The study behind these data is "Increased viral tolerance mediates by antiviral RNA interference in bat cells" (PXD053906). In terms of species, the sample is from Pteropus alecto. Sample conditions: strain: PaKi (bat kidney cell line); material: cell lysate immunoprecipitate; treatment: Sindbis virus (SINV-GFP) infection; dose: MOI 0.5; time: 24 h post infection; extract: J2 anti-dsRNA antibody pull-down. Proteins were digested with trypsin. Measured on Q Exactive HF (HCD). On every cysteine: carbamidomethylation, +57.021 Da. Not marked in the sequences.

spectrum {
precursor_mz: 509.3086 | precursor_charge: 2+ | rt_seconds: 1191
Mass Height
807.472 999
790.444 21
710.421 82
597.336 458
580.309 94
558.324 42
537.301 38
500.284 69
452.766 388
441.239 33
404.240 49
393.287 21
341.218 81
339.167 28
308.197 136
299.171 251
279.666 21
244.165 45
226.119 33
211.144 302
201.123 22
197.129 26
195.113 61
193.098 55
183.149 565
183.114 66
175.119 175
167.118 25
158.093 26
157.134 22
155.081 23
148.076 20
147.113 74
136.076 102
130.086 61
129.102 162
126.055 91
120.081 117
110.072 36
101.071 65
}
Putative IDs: {"LPPLPPVER": "confident, 99%"}
Modifications: none
Precursor mass error: +0.8 ppm
Bonds covered: 6 of 8
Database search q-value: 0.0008
Taxon: Pteropus alecto
Precursor neutral mass: 1016.603 Da
Order not fixed by the main ion series: P6-E8
Ions assigned: 807.472 is y7 | 183.149 is a2 | 597.336 is y5 | 452.766 is y8(2+) | 211.144 is b2 | 299.171 is y5(2+) | 175.119 is y1 | 308.197 is b3 | 580.309 is y5-NH3 | 710.421 is y6 | 500.284 is y4 | 195.113 is int(PP) | 404.240 is y7(2+) | 158.093 is y1-NH3 | 197.129 is int(PV) | 167.118 is int(PP-CO) | 790.444 is y7-NH3